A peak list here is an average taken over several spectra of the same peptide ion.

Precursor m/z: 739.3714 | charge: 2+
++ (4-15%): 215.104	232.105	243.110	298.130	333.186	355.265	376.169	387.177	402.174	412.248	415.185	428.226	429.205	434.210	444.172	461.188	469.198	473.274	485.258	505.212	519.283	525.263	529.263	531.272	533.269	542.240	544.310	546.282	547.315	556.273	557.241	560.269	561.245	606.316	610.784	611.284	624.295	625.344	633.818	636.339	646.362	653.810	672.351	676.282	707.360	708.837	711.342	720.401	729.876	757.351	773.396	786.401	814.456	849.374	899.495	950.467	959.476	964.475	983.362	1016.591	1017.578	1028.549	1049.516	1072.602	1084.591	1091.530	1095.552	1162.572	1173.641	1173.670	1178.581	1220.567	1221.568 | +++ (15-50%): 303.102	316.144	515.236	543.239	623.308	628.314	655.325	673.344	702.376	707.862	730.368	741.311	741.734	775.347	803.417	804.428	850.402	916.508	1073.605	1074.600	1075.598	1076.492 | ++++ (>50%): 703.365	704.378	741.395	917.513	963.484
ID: VDTAQIM[+15.9949]PSVSWK
Reliability: 99%
Calculated mass: 1476.7283 Da
Matched intensity: 35%
Cleavages seen: 9 of 12
Residues the ladder does not order: V1-D2, V10-S11, W12-K13
Fragment assignments:
  215.104 b2
  298.130 b3-H2O
  316.144 b3
  333.186 y2
  387.177 b4
  515.236 b5
  519.283 y4
  546.282 y9^2+
  606.316 y5
  611.284 b6-NH3
  623.308 y11-H2O^2+
  628.314 b6
  703.365 y6
  704.378 y6 isotope
  707.360 precursor-CH4SO^2+
  707.862 precursor-CH4SO^2+ isotope
  730.368 precursor-H2O^2+
  757.351 b7-H2O
  775.347 b7
  786.401 y7-CH4SO
  850.402 y7
  963.484 y8
  964.475 y8 isotope
  1091.530 y9
  1162.572 y10

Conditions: Material from Zea mays was analysed. Peptide fragmentation: CID.